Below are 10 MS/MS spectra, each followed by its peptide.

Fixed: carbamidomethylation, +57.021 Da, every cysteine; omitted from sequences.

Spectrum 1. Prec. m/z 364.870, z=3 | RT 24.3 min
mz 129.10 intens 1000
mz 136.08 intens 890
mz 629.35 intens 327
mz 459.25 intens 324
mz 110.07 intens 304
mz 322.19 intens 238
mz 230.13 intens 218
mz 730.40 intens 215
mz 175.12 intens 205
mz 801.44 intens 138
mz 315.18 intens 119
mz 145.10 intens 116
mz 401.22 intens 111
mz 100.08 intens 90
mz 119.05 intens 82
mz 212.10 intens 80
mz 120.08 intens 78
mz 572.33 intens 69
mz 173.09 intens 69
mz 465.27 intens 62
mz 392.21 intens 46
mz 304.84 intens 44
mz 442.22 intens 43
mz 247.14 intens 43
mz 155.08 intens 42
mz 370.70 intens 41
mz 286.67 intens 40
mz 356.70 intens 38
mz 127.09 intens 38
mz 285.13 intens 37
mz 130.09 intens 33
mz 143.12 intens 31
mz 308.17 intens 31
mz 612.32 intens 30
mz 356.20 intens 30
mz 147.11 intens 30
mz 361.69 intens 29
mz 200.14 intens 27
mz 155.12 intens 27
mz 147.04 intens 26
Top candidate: YKATGLHFR
Chance of being right: 0.99
Backbone bonds with an ion: 8 of 8
Neutral mass: 1091.588 Da
Order taken from the database: none
Ions assigned: y1 at 175.12; y2 at 322.19; y3 at 459.25; y3^2 at 230.13; y4 at 572.33; y4^2 at 286.67; y5 at 629.35; y5^2 at 315.18; y6 at 730.40; y7 at 801.44; y7^2 at 401.22; y8^2 at 465.27; y3-17 at 442.22; y6-18^2 at 356.70; y7-18^2 at 392.21; int AT-28 at 145.10; int AT-18 at 155.08; int AT at 173.09; int KA at 200.14; int HF at 285.13; int GLH at 308.17; imm(H) at 110.07; imm(F) at 120.08; imm(Y) at 136.08

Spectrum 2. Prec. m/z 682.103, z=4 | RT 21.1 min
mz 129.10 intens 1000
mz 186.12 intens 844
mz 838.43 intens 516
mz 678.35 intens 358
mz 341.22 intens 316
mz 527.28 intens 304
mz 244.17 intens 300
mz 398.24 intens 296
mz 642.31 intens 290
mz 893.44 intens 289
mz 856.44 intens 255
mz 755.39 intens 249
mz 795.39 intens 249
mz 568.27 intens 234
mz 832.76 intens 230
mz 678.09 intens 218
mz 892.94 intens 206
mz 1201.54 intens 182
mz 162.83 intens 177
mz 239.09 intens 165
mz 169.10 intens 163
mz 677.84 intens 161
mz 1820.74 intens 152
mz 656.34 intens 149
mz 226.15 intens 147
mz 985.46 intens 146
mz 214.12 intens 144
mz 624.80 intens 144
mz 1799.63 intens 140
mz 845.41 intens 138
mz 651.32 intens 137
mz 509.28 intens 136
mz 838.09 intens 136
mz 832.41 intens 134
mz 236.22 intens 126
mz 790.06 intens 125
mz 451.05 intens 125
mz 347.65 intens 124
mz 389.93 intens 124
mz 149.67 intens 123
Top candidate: NVKLNEDKPKETKSEETLDEGPPK
Chance of being right: 0.99
Backbone bonds with an ion: 12 of 23
Neutral mass: 2724.383 Da
Order taken from the database: N1-V2, L4-K8, P9-K13, S14-E15, P23-K24
Ions assigned: y2 at 244.17; y3 at 341.22; y4 at 398.24; y5 at 527.28; y6 at 642.31; y7 at 755.39; y8 at 856.44; y9 at 985.46; y11 at 1201.54; y16^2 at 892.94; y21^3 at 795.39; y22^3 at 838.09; b2 at 214.12; y1-18 at 129.10; y2-18 at 226.15; y5-18 at 509.28; y8-18 at 838.43; a2 at 186.12; p-17^4 at 677.84; p-17^4 isotope at 678.09; p-17^4 2nd isotope at 678.35; y16^2 isotope at 893.44

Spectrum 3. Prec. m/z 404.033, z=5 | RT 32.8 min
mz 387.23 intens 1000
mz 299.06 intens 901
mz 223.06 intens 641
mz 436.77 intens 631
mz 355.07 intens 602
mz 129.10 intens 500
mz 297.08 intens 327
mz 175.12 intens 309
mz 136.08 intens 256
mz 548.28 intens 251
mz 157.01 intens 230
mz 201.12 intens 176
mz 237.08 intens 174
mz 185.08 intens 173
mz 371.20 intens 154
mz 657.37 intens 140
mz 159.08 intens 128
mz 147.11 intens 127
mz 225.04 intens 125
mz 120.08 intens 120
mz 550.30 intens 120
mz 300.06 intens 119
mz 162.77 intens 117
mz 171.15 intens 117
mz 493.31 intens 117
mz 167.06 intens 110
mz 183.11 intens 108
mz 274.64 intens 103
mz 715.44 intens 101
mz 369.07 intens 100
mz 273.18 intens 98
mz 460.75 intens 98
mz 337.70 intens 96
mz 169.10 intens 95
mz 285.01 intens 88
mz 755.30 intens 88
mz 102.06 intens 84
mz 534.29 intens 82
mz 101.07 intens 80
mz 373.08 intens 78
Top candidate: KNQPGKYSQLVVETIRR
Chance of being right: 0.90
Backbone bonds with an ion: 7 of 16
Neutral mass: 2015.129 Da
Order taken from the database: K1-Q3, P4-Q9, T14-R16
Ions assigned: y1 at 175.12; y4^2 at 273.18; y5^2 at 337.70; y6^2 at 387.23; y7^2 at 436.77; y8^2 at 493.31; b3 at 371.20; y5-17 at 657.37; imm(Q) at 101.07; imm(E) at 102.06; imm(Y) at 136.08

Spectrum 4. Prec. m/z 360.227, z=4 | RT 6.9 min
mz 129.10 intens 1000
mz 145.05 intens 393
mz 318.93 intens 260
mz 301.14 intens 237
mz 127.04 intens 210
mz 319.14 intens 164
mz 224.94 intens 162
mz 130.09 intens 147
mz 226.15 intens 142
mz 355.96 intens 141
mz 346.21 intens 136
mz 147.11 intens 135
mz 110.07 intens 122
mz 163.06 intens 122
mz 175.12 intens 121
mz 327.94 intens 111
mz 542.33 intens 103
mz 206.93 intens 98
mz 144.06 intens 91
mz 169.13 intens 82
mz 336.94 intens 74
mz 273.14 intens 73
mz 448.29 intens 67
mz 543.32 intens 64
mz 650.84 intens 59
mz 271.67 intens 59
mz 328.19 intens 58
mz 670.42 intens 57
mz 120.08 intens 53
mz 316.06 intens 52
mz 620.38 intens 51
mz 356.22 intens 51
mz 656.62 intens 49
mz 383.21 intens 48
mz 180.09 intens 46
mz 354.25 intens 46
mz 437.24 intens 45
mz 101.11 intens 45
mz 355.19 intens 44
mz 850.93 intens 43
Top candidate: KAGGTKPKKPVGAAK
Chance of being right: 0.90
Backbone bonds with an ion: 5 of 14
Neutral mass: 1436.879 Da
Order taken from the database: K1-K6, P7-K8, P10-V11, G12-A14
Ions assigned: y1 at 147.11; y4 at 346.21; y6 at 542.33; y6^2 at 271.67; y7 at 670.42; y9^2 at 448.29; b6 at 543.32; y1-18 at 129.10; y1-17 at 130.09; b3-18^2 at 120.08; a1 at 101.11

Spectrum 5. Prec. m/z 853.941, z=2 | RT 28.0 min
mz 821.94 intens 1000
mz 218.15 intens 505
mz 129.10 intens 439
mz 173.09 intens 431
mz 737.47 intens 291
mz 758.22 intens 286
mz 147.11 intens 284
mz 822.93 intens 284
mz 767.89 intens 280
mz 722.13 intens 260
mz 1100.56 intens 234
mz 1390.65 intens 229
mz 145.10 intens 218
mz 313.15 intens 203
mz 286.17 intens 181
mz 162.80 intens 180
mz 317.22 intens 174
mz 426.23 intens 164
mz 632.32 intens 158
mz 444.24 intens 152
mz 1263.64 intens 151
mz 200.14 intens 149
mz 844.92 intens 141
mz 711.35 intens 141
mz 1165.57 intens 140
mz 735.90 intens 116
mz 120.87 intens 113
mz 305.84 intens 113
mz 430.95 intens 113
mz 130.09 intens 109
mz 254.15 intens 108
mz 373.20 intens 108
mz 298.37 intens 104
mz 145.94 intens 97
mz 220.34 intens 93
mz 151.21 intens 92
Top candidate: TALSAVDM[Oxidation]TQREAVAK
Chance of being right: 0.90
Backbone bonds with an ion: 7 of 15
Neutral mass: 1705.867 Da
Order taken from the database: T1-A2, V6-A13
Ions assigned: y1 at 147.11; y2 at 218.15; y3 at 317.22; y11 at 1263.64; y11^2 at 632.32; y13^2 at 711.35; y14^2 at 767.89; b2 at 173.09; b3 at 286.17; b4 at 373.20; b5 at 444.24; b13 at 1390.65; y1-18 at 129.10; y1-17 at 130.09; y2-18 at 200.14; y10-64 at 1100.56; b5-18 at 426.23; a2 at 145.10; p-64^2 at 821.94; p-18^2 at 844.92

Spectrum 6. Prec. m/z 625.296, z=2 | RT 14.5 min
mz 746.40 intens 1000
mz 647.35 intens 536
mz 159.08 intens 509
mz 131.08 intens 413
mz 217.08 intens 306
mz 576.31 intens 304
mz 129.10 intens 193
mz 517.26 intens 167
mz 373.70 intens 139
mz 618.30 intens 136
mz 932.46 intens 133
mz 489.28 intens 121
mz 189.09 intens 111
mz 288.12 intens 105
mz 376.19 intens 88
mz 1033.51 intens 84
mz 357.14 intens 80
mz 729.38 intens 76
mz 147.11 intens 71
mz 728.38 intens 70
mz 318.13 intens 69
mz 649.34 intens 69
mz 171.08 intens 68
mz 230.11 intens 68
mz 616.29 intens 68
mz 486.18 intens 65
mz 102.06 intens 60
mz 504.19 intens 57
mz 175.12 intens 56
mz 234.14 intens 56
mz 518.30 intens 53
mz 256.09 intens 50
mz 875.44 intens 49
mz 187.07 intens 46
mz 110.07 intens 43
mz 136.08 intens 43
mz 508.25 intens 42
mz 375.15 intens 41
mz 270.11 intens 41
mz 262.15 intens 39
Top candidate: TDTGEPMGRGTK
Chance of being right: 0.99
Backbone bonds with an ion: 7 of 11
Neutral mass: 1248.577 Da
Order taken from the database: T1-D2, G8-T11
Ions assigned: y1 at 147.11; y5 at 518.30; y6 at 649.34; y7 at 746.40; y7^2 at 373.70; y8 at 875.44; y9 at 932.46; y10 at 1033.51; y10^2 at 517.26; b2 at 217.08; b3 at 318.13; b4 at 375.15; b5 at 504.19; y1-18 at 129.10; y7-18 at 728.38; y7-17 at 729.38; y10-18^2 at 508.25; b4-18 at 357.14; b5-18 at 486.18; a2 at 189.09; p-18^2 at 616.29; int TG-28 at 131.08; int TG at 159.08; int GE at 187.07; int TGE-18 at 270.11; int TGE at 288.12; imm(E) at 102.06

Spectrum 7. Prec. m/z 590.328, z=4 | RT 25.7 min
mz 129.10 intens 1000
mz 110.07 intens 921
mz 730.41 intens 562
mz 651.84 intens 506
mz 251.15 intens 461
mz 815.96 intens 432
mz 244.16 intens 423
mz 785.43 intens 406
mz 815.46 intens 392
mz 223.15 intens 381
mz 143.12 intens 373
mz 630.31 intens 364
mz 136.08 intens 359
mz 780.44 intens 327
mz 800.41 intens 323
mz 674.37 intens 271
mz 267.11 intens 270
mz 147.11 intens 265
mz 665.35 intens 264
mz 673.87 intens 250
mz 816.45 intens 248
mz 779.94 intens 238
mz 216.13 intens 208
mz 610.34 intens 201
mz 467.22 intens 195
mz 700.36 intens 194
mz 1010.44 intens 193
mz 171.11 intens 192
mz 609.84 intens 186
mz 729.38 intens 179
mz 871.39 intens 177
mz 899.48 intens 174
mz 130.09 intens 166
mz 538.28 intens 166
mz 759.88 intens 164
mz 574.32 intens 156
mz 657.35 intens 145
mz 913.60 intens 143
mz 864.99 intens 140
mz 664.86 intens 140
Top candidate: SKVDEAVAVLQAHHAKKEAAQK
Chance of being right: 0.90
Backbone bonds with an ion: 9 of 21
Neutral mass: 2357.283 Da
Order taken from the database: S1-K2, V3-A6, H13-Q21
Ions assigned: y1 at 147.11; y10^2 at 574.32; y11^2 at 609.84; y12^2 at 673.87; y13^2 at 730.41; y14^2 at 779.94; y15^2 at 815.46; y16^2 at 864.99; b2 at 216.13; b6 at 630.31; b7 at 729.38; b8 at 800.41; b9 at 899.48; y1-18 at 129.10; y1-17 at 130.09; y6-17 at 657.35; y12-18^2 at 664.86; y12-17^2 at 665.35; int AV-28 at 143.12; int AV at 171.11; imm(H) at 110.07; y11^2 isotope at 610.34; y12^2 isotope at 674.37; y14^2 isotope at 780.44; y15^2 isotope at 815.96

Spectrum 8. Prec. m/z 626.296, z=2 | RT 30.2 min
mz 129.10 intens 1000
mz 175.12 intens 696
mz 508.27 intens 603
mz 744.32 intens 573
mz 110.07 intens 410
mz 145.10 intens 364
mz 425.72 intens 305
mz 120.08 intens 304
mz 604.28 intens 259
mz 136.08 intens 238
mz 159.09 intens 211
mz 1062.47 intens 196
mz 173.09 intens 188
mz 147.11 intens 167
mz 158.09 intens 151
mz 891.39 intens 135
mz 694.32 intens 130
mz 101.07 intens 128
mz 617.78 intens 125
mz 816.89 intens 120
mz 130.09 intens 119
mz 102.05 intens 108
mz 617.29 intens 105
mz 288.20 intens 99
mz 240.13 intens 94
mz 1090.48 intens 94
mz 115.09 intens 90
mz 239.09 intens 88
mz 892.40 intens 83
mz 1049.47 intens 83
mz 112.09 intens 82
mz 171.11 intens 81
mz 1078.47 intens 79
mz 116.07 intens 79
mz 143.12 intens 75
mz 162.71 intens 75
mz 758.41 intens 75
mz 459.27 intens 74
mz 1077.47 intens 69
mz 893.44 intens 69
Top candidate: TAGGDRADFWR
Chance of being right: 0.99
Backbone bonds with an ion: 6 of 10
Neutral mass: 1250.577 Da
Order taken from the database: T1-A2, G3-D5, A7-D8
Ions assigned: y1 at 175.12; y3 at 508.27; y5 at 694.32; y6^2 at 425.72; b2 at 173.09; b8 at 744.32; b9 at 891.39; b10 at 1077.47; y1-17 at 158.09; y9-17 at 1062.47; a2 at 145.10; a10 at 1049.47; p-18^2 at 617.29; p-17^2 at 617.78; imm(R-17) at 112.09; imm(F) at 120.08; imm(W) at 159.09; b10 isotope at 1078.47

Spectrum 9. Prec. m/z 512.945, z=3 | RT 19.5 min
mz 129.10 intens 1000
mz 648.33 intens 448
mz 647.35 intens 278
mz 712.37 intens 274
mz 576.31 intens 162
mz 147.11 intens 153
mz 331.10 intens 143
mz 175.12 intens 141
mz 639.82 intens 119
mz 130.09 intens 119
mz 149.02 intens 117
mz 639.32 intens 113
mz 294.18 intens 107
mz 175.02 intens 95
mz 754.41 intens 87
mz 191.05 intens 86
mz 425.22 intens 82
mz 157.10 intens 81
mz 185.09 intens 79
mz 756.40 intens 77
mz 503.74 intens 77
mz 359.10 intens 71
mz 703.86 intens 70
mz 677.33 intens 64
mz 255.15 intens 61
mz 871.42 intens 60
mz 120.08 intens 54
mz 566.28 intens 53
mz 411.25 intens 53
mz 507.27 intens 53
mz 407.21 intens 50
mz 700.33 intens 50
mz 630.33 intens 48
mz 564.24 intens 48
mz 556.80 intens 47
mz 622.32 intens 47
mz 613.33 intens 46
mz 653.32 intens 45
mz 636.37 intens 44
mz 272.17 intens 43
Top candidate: LKERQEAEKMFK
Chance of being right: 0.90
Backbone bonds with an ion: 5 of 11
Neutral mass: 1535.813 Da
Order taken from the database: E3-K9
Ions assigned: y1 at 147.11; y2 at 294.18; y3 at 425.22; y10^2 at 648.33; y11^2 at 712.37; b9^2 at 556.80; b10^2 at 622.32; y1-18 at 129.10; y1-17 at 130.09; y3-18 at 407.21; y10-18^2 at 639.32; y11-17^2 at 703.86; b10-18^2 at 613.33; p-17^3 at 507.27; imm(F) at 120.08; y10-18^2 isotope at 639.82

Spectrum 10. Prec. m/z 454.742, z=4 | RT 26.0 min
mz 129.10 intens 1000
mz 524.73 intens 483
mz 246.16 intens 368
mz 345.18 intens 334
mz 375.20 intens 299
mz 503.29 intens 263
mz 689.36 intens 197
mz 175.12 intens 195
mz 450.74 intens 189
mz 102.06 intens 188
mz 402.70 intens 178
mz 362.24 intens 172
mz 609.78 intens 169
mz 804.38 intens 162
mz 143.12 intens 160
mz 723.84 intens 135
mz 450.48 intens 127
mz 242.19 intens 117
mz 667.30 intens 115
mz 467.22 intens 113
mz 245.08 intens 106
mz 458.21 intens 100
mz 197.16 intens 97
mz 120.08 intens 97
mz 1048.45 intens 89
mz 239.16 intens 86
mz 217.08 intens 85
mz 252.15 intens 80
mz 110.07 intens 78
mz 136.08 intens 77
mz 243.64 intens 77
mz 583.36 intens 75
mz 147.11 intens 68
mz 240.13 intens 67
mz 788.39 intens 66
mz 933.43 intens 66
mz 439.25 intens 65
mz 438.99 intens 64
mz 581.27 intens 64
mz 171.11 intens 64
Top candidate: KLKLDGLDEDGEKEAR
Chance of being right: 0.99
Backbone bonds with an ion: 13 of 15
Neutral mass: 1814.939 Da
Order taken from the database: K1-L2, G11-E12
Ions assigned: y1 at 175.12; y2 at 246.16; y3 at 375.20; y4 at 503.29; y4^2 at 252.15; y6 at 689.36; y6^2 at 345.18; y7 at 804.38; y7^2 at 402.70; y8 at 933.43; y8^2 at 467.22; y9 at 1048.45; y9^2 at 524.73; y10^2 at 581.27; y11^2 at 609.78; y12^2 at 667.30; y13^2 at 723.84; b2 at 242.19; y4-17^2 at 243.64; y8-18^2 at 458.21; p-17^4 at 450.48; int GL-28 at 143.12; int GL at 171.11; int DE-28 at 217.08; int DE at 245.08; imm(E) at 102.06; p-17^4 isotope at 450.74

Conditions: The biological material was derived from Homo sapiens. Protein reduced with 5 mM TCEP, alkylated with 50 mM iodoacetamide, trypsin digested (1:50, 16 h, 37 °C), C18 desalted, resuspended in 2% acetonitrile/0.1% formic acid; LC-MS/MS on Orbitrap Exploris 240. Experimental condition: treatment: untreated. The enzyme used for digestion was trypsin. The mass spectrometer used was Orbitrap Exploris 240, with HCD as the fragmentation method.